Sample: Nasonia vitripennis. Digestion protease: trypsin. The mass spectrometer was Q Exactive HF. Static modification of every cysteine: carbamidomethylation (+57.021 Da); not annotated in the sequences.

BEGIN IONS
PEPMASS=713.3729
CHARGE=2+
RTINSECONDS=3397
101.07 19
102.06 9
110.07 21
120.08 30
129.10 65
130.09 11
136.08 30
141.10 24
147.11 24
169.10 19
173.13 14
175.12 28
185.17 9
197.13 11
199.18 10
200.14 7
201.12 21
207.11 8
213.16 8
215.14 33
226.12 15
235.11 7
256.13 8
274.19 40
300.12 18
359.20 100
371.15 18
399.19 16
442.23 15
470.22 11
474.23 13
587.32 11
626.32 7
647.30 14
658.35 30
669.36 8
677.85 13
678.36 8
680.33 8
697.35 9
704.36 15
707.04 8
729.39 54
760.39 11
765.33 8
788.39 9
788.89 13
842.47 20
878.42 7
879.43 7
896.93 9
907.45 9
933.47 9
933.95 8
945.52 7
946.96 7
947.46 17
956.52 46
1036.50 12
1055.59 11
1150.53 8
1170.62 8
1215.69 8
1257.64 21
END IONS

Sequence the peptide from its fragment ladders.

The precursor is at m/z 713.3729, its charge is 2+, and its neutral mass is 1424.731 Da.

From the C-terminus, the y series, with water plus one proton (19.018) as its origin:
y1 175.12: +156.10 = R
y3 359.20: +184.08 = perhaps P + S (order unknown)
y4 474.23: +115.03 = D
y5 587.32: +113.09 = L/I
y6 658.35: +71.03 = A
y7 729.39: +71.04 = A
y8 842.47: +113.08 = L/I
y9 956.52: +114.05 = N
y10 1055.59: +99.07 = V
y11 1170.62: +115.03 = D
y12 1257.64: +87.02 = S
MH+ - last y ion: 168.10 = perhaps A + P (order unknown)

b series read N-terminus first; origin at a proton (1.007):
b2 169.10: +168.09 = perhaps A + P (order unknown)
b3 256.13: +87.03 = S
b5 470.22: +214.09 = perhaps D + V (order unknown)
b7 697.35: +227.13 = perhaps A + R, or L/I + N, or Q + V (order unknown)

Reading, N- to C-terminus: <168.09>SDVNLAALD<184.08>R (unresolved stretches are given as masses). Leu and Ile weigh the same, so both are written L.

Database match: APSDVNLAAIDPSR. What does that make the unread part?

AP weighs 168.090, for the gap of 168.09.
PS weighs 184.085, for the gap of 184.08.
Whole peptide: calculated 1424.726 Da, measured 1424.731.

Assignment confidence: very strong, 99%
Matched peaks:
175.12 → y1
359.20 → y3
474.23 → y4
587.32 → y5
658.35 → y6
729.39 → y7
842.47 → y8
956.52 → y9
1055.59 → y10
1170.62 → y11
1257.64 → y12
677.85 → y13++
169.10 → b2
256.13 → b3
470.22 → b5
697.35 → b7
680.33 → b7-NH3
141.10 → a2
442.23 → a5
669.36 → a7
704.36 → p-H2O++
300.12 → internal PSD
399.19 → internal PSDV
626.32 → internal PSDVNL